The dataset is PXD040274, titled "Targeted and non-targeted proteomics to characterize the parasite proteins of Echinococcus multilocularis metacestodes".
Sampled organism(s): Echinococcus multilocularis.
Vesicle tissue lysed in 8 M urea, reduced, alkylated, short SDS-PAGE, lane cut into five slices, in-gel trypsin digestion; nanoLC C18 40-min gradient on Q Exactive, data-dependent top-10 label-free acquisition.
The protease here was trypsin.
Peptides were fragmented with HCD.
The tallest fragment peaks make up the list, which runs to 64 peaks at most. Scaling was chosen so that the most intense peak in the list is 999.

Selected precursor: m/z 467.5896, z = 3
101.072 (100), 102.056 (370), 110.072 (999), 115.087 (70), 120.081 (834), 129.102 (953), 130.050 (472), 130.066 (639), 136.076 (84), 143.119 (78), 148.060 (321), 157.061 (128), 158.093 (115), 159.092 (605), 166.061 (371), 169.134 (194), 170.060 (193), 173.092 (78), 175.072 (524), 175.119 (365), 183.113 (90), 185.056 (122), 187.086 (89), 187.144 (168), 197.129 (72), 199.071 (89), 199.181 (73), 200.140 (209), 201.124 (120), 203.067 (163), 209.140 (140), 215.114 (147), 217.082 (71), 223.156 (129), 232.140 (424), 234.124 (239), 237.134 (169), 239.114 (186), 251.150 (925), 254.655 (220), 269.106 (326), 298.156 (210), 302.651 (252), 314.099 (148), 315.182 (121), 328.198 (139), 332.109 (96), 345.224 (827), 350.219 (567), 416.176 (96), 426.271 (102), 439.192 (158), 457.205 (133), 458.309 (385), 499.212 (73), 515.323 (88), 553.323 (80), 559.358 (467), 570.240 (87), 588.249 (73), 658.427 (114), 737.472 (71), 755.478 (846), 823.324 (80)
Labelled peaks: 175.119: y(1) +R, 232.140: y(2) +G, 345.224: y(3) +L, 458.309: y(4) +I, 559.358: y(5) +T, 658.427: y(6) +V, 755.478: y(7) +P, 203.067: b(2) +DS, 332.109: b(3) +E, 158.093: y(1)-NH3, 215.114: y(2)-NH3, 328.198: y(3)-NH3, 737.472: y(7)-H2O, 185.056: b(2)-H2O, 314.099: b(3)-H2O, 175.072: a(2), 426.271: internal KPVT, 102.056: E immonium, 159.092: W immonium
Proposed peptides: {"DSEWKPVTILGR": "99%"}
Error: +0.7 ppm | Share of listed intensity explained: 36% | Bond coverage: 9 of 11 | Precursor neutral mass: 1399.747 Da